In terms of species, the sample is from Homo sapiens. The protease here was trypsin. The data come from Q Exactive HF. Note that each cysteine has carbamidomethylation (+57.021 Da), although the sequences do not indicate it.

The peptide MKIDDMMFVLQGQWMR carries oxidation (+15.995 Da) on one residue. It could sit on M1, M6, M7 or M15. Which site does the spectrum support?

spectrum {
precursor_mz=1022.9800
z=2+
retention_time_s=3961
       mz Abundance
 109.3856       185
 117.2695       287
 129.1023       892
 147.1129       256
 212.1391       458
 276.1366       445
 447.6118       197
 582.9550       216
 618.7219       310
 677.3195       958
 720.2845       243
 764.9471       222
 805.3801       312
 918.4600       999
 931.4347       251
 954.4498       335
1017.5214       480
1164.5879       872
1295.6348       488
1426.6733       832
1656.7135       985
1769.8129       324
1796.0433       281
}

The evidence from b2 at 276.1366, y11 at 1426.6733 and y13 at 1656.7135 fits M1 and not M6. Ion evidence (y10 at 1295.6348, y11 at 1426.6733 and y13 at 1656.7135) fits M1, not M7. ion(s): y5 at 677.3195, y7 at 918.4600 and y13 at 1656.7135 | fits: M1 | does not fit: M15. Site = M1; peptide = M[Oxidation]KIDDMMFVLQGQWMR.

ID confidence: confident
Peak annotations:
* 212.1391 = b2-CH4SO
* 276.1366 = b2
* 677.3195 = y5
* 805.3801 = y6
* 918.4600 = y7
* 1017.5214 = y8
* 1164.5879 = y9
* 1295.6348 = y10
* 1426.6733 = y11
* 1656.7135 = y13
* 1769.8129 = y14